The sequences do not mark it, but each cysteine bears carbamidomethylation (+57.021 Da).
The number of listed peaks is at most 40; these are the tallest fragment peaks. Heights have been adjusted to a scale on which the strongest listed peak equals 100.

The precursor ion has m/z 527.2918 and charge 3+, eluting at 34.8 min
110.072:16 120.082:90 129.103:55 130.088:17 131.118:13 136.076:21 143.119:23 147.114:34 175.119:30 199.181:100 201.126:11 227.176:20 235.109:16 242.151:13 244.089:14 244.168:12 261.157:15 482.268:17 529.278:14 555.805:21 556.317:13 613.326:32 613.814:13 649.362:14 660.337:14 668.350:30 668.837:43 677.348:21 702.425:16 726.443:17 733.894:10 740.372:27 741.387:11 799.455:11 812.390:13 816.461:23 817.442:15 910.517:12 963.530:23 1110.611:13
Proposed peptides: {"LLQDFFNGK[Methyl]ELNK": "65%", "LLQDFFNGKE[Methyl]LNK": "25%"}
Too few site-determining ions to place the modification firmly.
Observed mass: 1578.854 Da
Fragment assignments for the first candidate:
110.072 16 none
120.082 90 immonium F
129.103 55 y_1-H2O
130.088 17 y_1-NH3
131.118 13 none
136.076 21 none
143.119 23 none
147.114 34 y_1
175.119 30 none
199.181 100 a_2
201.126 11 none
227.176 20 b_2
235.109 16 none
242.151 13 internal-LQ
244.089 14 none
244.168 12 none
261.157 15 y_2
482.268 17 y_8++
529.278 14 none
555.805 21 y_9++
556.317 13 none
613.326 32 y_10++
613.814 13 none
649.362 14 none
660.337 14 none
668.350 30 y_11-H2O++
668.837 43 y_11-NH3++
677.348 21 y_11++
702.425 16 y_6
726.443 17 none
733.894 10 y_12++
740.372 27 none
741.387 11 none
799.455 11 none
812.390 13 none
816.461 23 y_7
817.442 15 none
910.517 12 none
963.530 23 y_8
1110.611 13 y_9

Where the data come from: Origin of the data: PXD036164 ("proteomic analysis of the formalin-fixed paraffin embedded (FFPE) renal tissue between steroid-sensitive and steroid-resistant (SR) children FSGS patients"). Sample organism: Homo sapiens. Sample conditions: material: kidney biopsy, formalin-fixed paraffin-embedded; clinical group: focal segmental glomerulosclerosis (children). Enzyme: trypsin. Peptides were fragmented with HCD and the spectra were recorded on Q Exactive HF.